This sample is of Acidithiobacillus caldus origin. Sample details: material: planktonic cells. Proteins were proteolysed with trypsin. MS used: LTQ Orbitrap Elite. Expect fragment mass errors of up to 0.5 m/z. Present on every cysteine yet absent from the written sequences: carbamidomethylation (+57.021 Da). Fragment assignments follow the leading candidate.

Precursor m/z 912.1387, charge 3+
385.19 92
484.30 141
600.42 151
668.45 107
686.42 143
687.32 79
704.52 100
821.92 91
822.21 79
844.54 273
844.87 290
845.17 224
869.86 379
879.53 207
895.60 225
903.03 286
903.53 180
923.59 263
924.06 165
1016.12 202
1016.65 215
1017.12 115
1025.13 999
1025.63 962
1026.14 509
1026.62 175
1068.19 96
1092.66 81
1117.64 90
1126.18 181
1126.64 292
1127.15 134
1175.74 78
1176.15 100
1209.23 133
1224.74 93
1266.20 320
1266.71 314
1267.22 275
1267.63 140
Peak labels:
m/z 600.42: y(6)
m/z 1092.66: y(11)
m/z 1025.13: y(20)^2
m/z 1126.18: y(22)^2 +SD
m/z 1175.74: y(23)^2 +V
m/z 385.19: b(4)
m/z 484.30: b(5) +V
m/z 686.42: b(7) +SD
m/z 1068.19: b(21)^2
m/z 1266.20: b(25)^2
m/z 844.87: b(25)^3
m/z 1016.12: y(20)-H2O^2
m/z 668.45: b(7)-H2O
m/z 879.53: b(10)-H2O
m/z 821.92: b(16)^2 or y(24)^3
m/z 687.32: b(7) isotope
Top candidate: AAELVSDGPGRVQQSFAHGARPALDGK
Match probability: 0.90
Formula: C117H188N38O38 | Theoretical neutral mass: 2733.3947 Da | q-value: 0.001 | Precursor neutral mass: 2733.394 Da